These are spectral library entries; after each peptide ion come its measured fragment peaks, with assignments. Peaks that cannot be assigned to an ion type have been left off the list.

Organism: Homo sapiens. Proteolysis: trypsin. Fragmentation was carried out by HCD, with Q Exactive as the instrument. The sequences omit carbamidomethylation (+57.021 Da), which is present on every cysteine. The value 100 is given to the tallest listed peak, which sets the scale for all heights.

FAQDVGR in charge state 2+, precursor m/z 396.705
72.081   8 [imm. V]
84.045   6 [imm. Q-NH3]
101.071   17 [imm. Q]
120.081   100 [imm. F]
175.119   9 [y1+]
191.118   51 [a2+]
200.103   3 [int(AQ)]
219.112   22 [b2+]
232.140   13 [y2+]
244.093   2 [int(QD)]
278.645   14 [y5-H2O++]
287.653   7 [y5++]
323.169   3 [y6++]
331.209   20 [y3+]
347.171   3 [b3+]
387.700   5 [precursor-H2O++]
388.190   3 [precursor-NH3++]
446.235   30 [y4+]
556.284   5 [y5-H2O+]
557.269   13 [y5-NH3+]
574.295   64 [y5+]
628.306   2 [y6-NH3+]
645.330   32 [y6+]
Confidence: 99%

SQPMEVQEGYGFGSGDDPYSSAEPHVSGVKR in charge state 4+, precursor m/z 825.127
229.100   11 [int(PM)]
358.143   25 [int(PME)]
440.261   27 [y8++]
457.213   16 [int(PMEV)]
505.264   17 [y14+++]
546.336   16 [y5+]
555.224   7 [b5-H2O+]
583.817   7 [y11++]
585.268   16 [int(PMEVQ)]
627.335   20 [y12++]
645.403   9 [y6+]
648.974   12 [y19+++]
654.287   11 [b6-H2O+]
672.301   17 [b6+]
697.988   11 [y20+++]
708.864   7 [y13++]
709.365   7 [y13++ M+1]
714.308   13 [int(PMEVQE)]
717.005   10 [y21+++]
757.390   97 [y14++]
800.359   8 [b7+]
814.905   27 [y15++]
872.414   11 [y16++]
879.517   38 [y8+]
900.930   46 [y17++]
929.400   9 [b8+]
944.448   34 [y18++]
963.941   10 [y19-H2O++]
972.956   100 [y19++]
986.425   19 [b9+]
1008.562   6 [y9+]
1028.139   26 [y29+++]
1046.494   21 [y20++]
1075.004   46 [y21++]
1079.588   7 [y10+]
1149.490   8 [b10+]
1156.534   7 [y22++]
1185.043   15 [y23++]
1206.514   16 [b11+]
1249.567   9 [y24++]
1253.660   6 [y12+]
1513.769   11 [y14+]
Confidence: 99%